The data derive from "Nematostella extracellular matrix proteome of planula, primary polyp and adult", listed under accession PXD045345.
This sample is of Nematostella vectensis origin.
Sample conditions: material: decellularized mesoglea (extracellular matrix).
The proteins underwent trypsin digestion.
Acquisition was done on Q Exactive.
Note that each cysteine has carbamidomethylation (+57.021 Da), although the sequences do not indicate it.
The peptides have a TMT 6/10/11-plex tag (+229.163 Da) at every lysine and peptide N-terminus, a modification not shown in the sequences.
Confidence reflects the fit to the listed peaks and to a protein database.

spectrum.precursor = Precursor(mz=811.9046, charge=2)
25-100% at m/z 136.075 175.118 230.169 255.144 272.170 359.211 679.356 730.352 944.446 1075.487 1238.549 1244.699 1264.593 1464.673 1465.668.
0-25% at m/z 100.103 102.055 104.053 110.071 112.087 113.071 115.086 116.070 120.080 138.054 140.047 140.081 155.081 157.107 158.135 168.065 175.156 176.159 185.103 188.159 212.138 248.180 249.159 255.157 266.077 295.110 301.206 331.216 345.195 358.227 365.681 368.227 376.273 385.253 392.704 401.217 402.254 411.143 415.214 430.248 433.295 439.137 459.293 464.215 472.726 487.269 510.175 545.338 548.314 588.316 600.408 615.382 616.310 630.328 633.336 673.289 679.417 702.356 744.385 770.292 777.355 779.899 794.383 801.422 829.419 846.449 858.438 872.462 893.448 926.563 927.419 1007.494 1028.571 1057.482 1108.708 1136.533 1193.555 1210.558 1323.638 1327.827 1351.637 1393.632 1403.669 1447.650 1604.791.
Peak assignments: 175.12 y_1 +R, 272.17 y_2 +P, 385.25 y_3 +I, 548.31 y_4 +Y, 679.36 y_5 +M, 794.38 y_6 +D, 893.45 y_7 +V, 1007.49 y_8 +N, 1136.53 y_9 +E, 1193.56 y_10 +G, 1264.59 y_11 +A, 359.21 b_1 +E, 430.25 b_2 +A, 487.27 b_3 +G, 616.31 b_4 +E, 730.35 b_5 +N, 829.42 b_6 +V, 944.45 b_7 +D, 1075.49 b_8 +M, 1238.55 b_9 +Y, 1351.64 b_10 +I, 157.11 y_1-H2O, 255.14 y_2-NH3, 368.23 y_3-NH3, 777.36 y_6-NH3, 927.42 b_7-NH3, 1057.48 b_8-H2O, 331.22 a_1, 402.25 a_2, 588.32 a_4, 702.36 a_5, 801.42 a_6, 1210.56 a_9, 1323.64 a_10, 295.11 int(MY), 102.06 immonium E, 104.05 immonium M, 112.09 immonium R-NH3, 136.08 immonium Y, 230.17 intact tag
ID: EAGENVDMYIPR
Conf.: secure
PTMs: only the fixed ones
Monoisotopic mass: 1621.7973 Da
Error: -1.6 ppm
Share of listed intensity explained: 65%
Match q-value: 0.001
Taxon: Nematostella vectensis